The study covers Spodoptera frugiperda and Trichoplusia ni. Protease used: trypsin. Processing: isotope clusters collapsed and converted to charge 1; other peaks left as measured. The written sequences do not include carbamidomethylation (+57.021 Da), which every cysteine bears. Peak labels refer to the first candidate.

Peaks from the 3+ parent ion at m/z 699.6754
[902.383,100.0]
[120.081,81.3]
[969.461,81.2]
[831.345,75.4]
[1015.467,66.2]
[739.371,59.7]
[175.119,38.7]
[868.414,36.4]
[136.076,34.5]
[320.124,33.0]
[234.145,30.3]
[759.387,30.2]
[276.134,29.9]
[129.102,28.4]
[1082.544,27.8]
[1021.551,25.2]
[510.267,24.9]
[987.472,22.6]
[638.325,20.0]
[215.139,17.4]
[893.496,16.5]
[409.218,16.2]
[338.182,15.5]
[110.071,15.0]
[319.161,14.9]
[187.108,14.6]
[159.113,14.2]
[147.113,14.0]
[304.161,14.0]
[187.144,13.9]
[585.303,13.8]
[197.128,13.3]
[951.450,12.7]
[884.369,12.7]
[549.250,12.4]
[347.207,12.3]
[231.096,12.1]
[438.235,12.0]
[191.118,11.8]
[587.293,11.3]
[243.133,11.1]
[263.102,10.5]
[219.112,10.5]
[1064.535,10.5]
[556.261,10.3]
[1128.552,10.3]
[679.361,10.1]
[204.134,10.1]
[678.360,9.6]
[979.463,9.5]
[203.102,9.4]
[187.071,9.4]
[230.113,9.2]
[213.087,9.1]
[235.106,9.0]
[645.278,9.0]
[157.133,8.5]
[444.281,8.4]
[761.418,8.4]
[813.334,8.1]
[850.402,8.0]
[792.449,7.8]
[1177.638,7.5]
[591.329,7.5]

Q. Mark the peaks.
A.
* 902.383 = b8
* 969.461 = y8
* 831.345 = b7
* 1015.467 = b9
* 739.371 = y6
* 175.119 = y1
* 868.414 = y7
* 136.076 = Y immonium
* 1082.544 = y9
* 510.267 = y4
* 987.472 = a9
* 638.325 = y5
* 215.139 = int(LT)
* 409.218 = y3
* 338.182 = y2
* 187.144 = int(LT-CO)
* 197.128 = int(LT-H2O)
* 951.450 = y8-H2O
* 884.369 = b8-H2O
* 231.096 = int(ET)
* 1064.535 = y9-H2O
* 556.261 = b10-NH3++
* 1128.552 = b10
* 203.102 = int(ET-CO)
* 187.071 = int(AD)
* 230.113 = int(TQ)
* 213.087 = int(ET-H2O)
* 235.106 = int(AY)
* 645.278 = b5
* 813.334 = b7-H2O
* 850.402 = y7-H2O

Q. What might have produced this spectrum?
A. ERETEADALLTETQTAYR (confidence 0.99)

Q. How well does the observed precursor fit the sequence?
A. The m/z calculates to 699.6747, so the error is +1.0 ppm.

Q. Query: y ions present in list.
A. y1, y2, y3, y4, y5, y6, y7, y8 and y9.

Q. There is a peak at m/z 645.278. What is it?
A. The signal at m/z 645.278 is annotated b5: the first 5 residues (ERETE), charge 1+.